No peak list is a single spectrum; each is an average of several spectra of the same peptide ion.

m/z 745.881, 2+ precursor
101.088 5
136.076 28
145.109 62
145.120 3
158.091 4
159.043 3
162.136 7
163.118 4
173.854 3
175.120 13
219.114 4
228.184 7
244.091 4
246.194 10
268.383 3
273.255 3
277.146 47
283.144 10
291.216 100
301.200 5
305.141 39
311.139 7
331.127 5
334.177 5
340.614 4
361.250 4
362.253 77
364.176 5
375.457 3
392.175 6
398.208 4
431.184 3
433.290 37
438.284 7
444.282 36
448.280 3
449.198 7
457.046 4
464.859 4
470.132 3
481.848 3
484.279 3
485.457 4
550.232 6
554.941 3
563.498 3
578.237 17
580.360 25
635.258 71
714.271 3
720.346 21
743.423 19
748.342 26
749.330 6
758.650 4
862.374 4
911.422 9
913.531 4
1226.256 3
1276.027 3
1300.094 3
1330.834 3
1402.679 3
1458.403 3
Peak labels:
- 136.08: imm(Y)
- 145.11: cleaved tag
- 219.11: FA internal
- 244.09: GEG internal
- 277.15: a1
- 283.14: YF-CO internal
- 291.22: y1
- 305.14: b1
- 311.14: YF internal
- 331.13: SGEG internal
- 334.18: GIY internal
- 362.25: y2
- 364.18: a2
- 392.18: b2
- 431.18: b3-H2O
- 433.29: y3
- 449.20: b3
- 578.24: b4
- 580.36: y4
- 635.26: b5
- 720.35: a6
- 743.42: y5
- 748.34: b6
- 913.53: y7
Best candidate: [+144.1021]-C[+57.0215]SGEGIYFAAK[+144.1021] (high)
Molecular formula: C61[13C]6H103N15[15N]2O19S
Monoisotopic mass: 1489.7479 Da
Protein match: Geranylgeranyl diphosphate reductase, chloroplastic (CHLP, Q9CA67)
Protein positions: 341-351

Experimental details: Taxon: Arabidopsis thaliana. Fragmentation was done with HCD.